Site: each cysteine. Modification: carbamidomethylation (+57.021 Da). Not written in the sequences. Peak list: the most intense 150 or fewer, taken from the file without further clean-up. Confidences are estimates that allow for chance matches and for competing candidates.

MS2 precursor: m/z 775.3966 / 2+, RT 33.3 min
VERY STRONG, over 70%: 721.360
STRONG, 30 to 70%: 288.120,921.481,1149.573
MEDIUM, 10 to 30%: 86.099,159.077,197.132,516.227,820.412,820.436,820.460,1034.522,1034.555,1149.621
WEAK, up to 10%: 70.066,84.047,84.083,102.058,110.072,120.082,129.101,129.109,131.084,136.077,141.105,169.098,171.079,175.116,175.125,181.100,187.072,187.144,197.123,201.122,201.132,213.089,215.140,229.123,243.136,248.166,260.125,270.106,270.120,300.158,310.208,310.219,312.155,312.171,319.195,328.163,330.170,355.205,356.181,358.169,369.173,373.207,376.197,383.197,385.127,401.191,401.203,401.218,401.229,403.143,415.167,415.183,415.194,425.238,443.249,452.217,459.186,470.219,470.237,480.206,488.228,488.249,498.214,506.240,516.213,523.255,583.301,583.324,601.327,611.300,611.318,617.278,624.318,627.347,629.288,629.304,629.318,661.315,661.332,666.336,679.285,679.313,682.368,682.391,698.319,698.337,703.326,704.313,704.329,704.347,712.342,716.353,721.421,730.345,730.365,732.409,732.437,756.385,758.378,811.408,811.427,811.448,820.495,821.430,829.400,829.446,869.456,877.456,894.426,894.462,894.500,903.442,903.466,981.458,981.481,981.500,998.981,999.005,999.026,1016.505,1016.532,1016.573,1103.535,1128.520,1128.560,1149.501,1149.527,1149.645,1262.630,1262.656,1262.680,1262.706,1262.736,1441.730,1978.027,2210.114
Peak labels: 70.066 is imm. P; 86.099 is imm. L/I; 120.082 is imm. F; 131.084 is a2; 159.077 is b2; 187.072 is internal GE; 187.144 is internal IT-CO; 201.122 is internal TV; 215.140 is internal IT; 243.136 is internal EL; 260.125 is a3; 270.106 is b3-H2O; 288.120 is b3; 300.158 is internal GEL; 312.155 is internal DIT-H2O; 330.170 is internal DIT; 373.207 is a4; 376.197 is y4; 383.197 is b4-H2O; 401.203 is b4; 415.183 is internal GELD; 443.249 is internal LDIT; 498.214 is b5-H2O; 506.240 is y5-NH3; 516.227 is b5; 523.255 is y5; 611.300 is b6-H2O; 624.318 is y6; 629.318 is b6; 704.347 is y7-NH3; 712.342 is b7-H2O; 716.353 is y14-NH3++; 721.360 is y7; 730.365 is b7; 811.408 is b8-H2O; 820.436 is y8; 829.446 is b8; 903.466 is y9-H2O; 921.481 is y9; 1016.573 is y10-H2O; 1034.555 is y10; 1149.573 is y11; 1262.680 is y12
Leading candidate: TGELDITVPTFSGGR
Confidence: very strong
Calculated monoisotopic mass: 1548.7784 Da; Precursor mass error: +0.2 ppm; Share of listed intensity explained: 55%; Bond coverage: 10 of 14; Source protein: C-domain type II peptide synthetase (Q8GMG2); Precursor neutral mass: 1548.779 Da; Residues the ladder does not order: T1-G2, S12-R15

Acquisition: Taxon: Streptomyces globisporus. Peptides were generated by digestion with trypsin. The data come from TripleTOF 5600.